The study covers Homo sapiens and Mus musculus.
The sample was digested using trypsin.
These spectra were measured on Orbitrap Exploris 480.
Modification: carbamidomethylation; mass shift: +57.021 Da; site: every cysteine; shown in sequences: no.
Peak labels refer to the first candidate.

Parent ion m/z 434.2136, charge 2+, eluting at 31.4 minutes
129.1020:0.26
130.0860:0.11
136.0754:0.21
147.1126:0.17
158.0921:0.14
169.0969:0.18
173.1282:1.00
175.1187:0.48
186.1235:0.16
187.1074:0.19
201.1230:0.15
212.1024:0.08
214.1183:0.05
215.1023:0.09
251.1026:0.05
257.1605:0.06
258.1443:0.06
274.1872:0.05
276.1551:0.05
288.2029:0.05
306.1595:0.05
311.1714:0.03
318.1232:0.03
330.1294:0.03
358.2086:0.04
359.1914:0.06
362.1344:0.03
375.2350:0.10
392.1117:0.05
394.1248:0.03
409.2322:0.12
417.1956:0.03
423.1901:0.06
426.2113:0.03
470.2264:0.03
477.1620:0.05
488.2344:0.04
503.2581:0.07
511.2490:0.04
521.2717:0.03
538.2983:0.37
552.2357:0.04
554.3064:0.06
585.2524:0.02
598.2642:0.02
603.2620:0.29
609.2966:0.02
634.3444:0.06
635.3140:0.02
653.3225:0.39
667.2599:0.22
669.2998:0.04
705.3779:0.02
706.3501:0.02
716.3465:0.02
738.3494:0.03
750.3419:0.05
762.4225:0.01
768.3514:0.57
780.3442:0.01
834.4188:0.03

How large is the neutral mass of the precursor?
By the relation M = (m/z − 1.00728) × 2, M is 866.413 Da.

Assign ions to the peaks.
internal TV-CO (173.13) | y6 (768.35) | y1 (175.12) | y5 (653.32) | y4 (538.30) | immonium Y (136.08) | a2 (187.11) | internal TV (201.12) | y1-NH3 (158.09) | y3 (375.24) | b2 (215.10) | y2-NH3 (257.16) | y6-H2O (750.34) | y2 (274.19) | y3-NH3 (358.21) | b3 (330.13) | y4-NH3 (521.27) | internal DDY (394.12) | y5-H2O (635.31)

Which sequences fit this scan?
VDDYTVR
Assignment confidence: 99%
Competing matches: none in contention

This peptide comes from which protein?
26S proteasome non-ATPase regulatory subunit 14 (PSMD14, O00487, Homo sapiens), residues 62 to 68 (other genes whose proteins hold it: 1).